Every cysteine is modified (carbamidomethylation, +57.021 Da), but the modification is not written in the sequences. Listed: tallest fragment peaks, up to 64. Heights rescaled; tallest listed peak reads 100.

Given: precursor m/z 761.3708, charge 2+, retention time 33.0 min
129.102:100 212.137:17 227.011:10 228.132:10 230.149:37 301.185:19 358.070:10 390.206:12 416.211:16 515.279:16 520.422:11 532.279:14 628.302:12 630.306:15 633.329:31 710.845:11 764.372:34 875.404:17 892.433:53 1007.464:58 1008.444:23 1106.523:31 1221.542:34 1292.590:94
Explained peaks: y4 = 390.206, y6 = 532.279, y7 = 633.329, y8 = 764.372, y9 = 892.433, y10 = 1007.464, y11 = 1106.523, y12 = 1221.542, y13 = 1292.590, y14^2+ = 710.845, b2 = 230.149, b3 = 301.185, b4 = 416.211, b5 = 515.279, b6 = 630.306, y9-NH3 = 875.404, b2-H2O = 212.137
Candidate peptides: {"TKADVDQMTAAGASR": "99%"}
Formula: C60H104N20O24S | Calculated monoisotopic mass: 1520.7253 Da | Error: +1.1 ppm | Explained intensity: 74% | Bond coverage: 10 of 14 | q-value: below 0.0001 | From protein: Deoxyribose-phosphate aldolase (deoC, A0ABM5M2S3) | Precursor neutral mass: 1520.727 Da | Order not shown by the fragments: G12-R15

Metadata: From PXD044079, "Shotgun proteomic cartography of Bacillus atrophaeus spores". Derived from Bacillus atrophaeus ATCC 9372. Experimental condition: strain: ATCC 9372; material: spores; extract: SDS-PAGE single band, trypsin digest. Proteins were subjected to digestion with trypsin. The peptides were measured on Q Exactive HF.